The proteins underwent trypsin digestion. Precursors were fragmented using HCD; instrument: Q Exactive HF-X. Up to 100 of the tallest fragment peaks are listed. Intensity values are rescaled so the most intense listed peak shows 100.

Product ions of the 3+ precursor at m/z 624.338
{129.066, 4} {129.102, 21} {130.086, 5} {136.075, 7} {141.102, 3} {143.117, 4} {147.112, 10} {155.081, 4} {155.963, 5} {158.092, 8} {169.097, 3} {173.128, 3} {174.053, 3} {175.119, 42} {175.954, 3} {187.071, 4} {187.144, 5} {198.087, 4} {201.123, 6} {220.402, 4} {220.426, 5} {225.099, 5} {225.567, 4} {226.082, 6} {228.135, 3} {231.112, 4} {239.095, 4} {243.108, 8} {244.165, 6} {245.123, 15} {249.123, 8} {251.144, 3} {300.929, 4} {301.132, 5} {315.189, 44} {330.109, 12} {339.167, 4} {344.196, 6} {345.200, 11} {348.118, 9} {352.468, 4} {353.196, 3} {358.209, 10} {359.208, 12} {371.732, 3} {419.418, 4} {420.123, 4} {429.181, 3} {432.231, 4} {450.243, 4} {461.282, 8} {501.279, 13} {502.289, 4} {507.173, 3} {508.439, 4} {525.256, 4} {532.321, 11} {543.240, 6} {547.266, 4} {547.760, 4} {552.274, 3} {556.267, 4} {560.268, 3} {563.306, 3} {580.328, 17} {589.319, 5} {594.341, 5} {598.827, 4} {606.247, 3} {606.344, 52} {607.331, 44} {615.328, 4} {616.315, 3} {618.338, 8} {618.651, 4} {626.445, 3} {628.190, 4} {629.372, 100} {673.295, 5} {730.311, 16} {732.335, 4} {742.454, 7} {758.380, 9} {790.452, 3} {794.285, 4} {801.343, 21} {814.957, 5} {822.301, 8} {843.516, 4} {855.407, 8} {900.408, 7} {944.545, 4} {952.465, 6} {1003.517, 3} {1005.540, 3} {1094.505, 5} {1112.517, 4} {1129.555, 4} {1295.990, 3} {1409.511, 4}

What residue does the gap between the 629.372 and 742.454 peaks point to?
Difference 113.082, in line with leucine or isoleucine (L/I) (residue mass 113.084).

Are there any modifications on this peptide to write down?
No.

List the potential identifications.
1. QNLNVDKDTTLPASARK (0.99)

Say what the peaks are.
147.112 is y1 +K | 461.282 is y4 +SAR | 532.321 is y5 +A | 629.372 is y6 +P | 315.189 is y6^2+ | 742.454 is y7 +L | 371.732 is y7^2+ | 944.545 is y9 +TT | 594.341 is y11^2+ +KD | 814.957 is y15^2+ | 243.108 is b2 +QN | 1129.555 is b10 | 129.102 is y1-H2O | 130.086 is y1-NH3 | 225.099 is b2-H2O | 226.082 is b2-NH3 | 339.167 is b3-NH3 | 552.274 is b5-NH3 | 1112.517 is b10-NH3 | 556.267 is b10-H2O^2+ | 618.338 is precursor-H2O^3+

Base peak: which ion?
Peak at m/z 629.372, assigned y6: the last 6 residues (PASARK), charge 1+.

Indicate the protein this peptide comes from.
Hyaluronan mediated motility receptor (HMMR, O75330), residues 52 to 68.

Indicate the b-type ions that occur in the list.
b2 and b10.